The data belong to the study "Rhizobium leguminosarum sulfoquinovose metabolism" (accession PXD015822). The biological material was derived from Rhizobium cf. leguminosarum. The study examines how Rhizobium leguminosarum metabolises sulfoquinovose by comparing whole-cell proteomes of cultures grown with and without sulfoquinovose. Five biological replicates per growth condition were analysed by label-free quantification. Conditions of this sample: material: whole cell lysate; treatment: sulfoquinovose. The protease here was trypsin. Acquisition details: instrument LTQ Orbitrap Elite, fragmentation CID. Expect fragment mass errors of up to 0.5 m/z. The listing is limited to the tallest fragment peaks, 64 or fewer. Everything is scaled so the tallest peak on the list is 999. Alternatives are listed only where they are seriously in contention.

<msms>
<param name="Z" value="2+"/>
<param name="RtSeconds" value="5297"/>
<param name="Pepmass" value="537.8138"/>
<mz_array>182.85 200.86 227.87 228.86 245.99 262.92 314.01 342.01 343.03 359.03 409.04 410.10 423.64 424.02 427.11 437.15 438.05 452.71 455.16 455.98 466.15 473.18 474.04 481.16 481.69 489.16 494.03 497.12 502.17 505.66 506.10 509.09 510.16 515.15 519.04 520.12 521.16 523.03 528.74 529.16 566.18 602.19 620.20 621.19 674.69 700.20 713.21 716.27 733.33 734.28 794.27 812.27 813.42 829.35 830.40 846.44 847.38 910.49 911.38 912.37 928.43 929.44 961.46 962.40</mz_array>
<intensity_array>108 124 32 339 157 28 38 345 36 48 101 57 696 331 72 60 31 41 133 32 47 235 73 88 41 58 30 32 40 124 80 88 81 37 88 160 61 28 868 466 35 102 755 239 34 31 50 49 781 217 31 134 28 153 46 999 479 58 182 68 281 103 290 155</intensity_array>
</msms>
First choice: IDLLM(+15.99)NLVK
Confidence in the match: 99%
Modifications: oxidation on M5; Formula: C48H87N11O14S; Precursor mass error: -2.3 ppm; Share of listed intensity explained: 76%; Bond coverage: 7 of 8; Precursor neutral mass: 1073.613 Da; Residues the ladder does not order: N6-L7
Assignments:
200.86 a2
228.86 b2
245.99 y2
314.01 a3
342.01 b3
423.64 y7++
437.15 b4-H2O
455.16 b4
455.98 b4 isotope
473.18 y4
474.04 y4 isotope
481.16 y8++
528.74 precursor-H2O++
602.19 b5
620.20 y5
621.19 y5 isotope
733.33 y6
734.28 y6 isotope
812.27 b7-NH3
813.42 b7-NH3 isotope
829.35 b7
830.40 b7 isotope
846.44 y7
847.38 y7 isotope
910.49 b8-H2O
911.38 b8-NH3
912.37 b8-NH3 isotope
928.43 b8
929.44 b8 isotope
961.46 y8
962.40 y8 isotope